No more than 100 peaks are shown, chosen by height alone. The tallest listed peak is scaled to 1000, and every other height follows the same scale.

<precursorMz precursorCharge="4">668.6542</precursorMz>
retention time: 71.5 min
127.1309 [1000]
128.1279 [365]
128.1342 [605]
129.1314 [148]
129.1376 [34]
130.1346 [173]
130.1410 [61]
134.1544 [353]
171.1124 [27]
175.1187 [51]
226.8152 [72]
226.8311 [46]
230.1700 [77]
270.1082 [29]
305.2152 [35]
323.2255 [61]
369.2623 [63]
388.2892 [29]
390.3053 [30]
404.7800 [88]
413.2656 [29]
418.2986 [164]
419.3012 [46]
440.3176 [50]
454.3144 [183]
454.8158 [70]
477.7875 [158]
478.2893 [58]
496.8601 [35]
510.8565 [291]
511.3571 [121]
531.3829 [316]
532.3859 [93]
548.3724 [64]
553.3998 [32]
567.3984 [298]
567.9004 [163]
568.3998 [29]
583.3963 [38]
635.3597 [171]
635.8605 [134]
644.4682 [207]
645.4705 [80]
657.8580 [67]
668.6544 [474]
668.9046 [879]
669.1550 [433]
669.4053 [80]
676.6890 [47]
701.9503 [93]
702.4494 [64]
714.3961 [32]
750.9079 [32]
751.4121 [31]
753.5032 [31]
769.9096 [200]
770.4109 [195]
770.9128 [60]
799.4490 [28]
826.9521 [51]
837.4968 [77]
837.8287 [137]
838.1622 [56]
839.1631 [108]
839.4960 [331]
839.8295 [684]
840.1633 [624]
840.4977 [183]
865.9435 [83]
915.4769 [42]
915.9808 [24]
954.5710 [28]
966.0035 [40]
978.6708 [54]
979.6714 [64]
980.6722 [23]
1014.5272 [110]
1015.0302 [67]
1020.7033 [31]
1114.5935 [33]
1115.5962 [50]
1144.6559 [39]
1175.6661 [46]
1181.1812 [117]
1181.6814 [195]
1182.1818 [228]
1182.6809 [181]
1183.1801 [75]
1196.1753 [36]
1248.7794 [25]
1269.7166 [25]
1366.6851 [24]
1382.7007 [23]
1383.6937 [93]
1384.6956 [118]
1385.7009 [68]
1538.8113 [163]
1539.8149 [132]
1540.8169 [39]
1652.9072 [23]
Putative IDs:
- [+304.2071]-K[+304.2071]AVLLPGDLSDEK[+304.2071]FAR, 0.99
Formula: C103[13C]21H206N24[15N]6O33
Calculated monoisotopic mass: 2670.5890 Da
Matched intensity: 56%
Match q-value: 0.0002
Order not fixed by the main ion series: P6-D8, L9-D11, K13-A15
Explained peaks: 127.13: tag reporter, 128.13: tag reporter, 128.13: tag reporter, 129.13: tag reporter, 129.14: tag reporter, 130.13: tag reporter, 130.14: tag reporter, 134.15: tag reporter, 175.12: y1, 270.11: PGD internal, 305.22: tag ion, 369.26: b1++, 404.78: b2++, 413.27: y4++, 454.31: b3++, 454.82: b3++ M+1, 477.79: y5++, 478.29: y5++ M+1, 510.86: b4++, 511.36: b4++ M+1, 567.40: b5++, 567.90: b5++ M+1, 568.40: b5++ M+2, 635.36: y8++, 635.86: y8++ M+1, 668.65: prec++++, 668.90: prec++++ M+1, 669.16: prec++++ M+2, 669.41: prec++++ M+3, 701.95: b8++, 702.45: b8++ M+1, 769.91: y11++, 770.41: y11++ M+1, 770.91: y11++ M+2, 954.57: y5, 1020.70: b4, 1269.72: y8, 1538.81: y11, 1539.81: y11 M+1, 1540.82: y11 M+2

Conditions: Peptides were generated by digestion with trypsin. Instrument for these spectra: Orbitrap Fusion Lumos.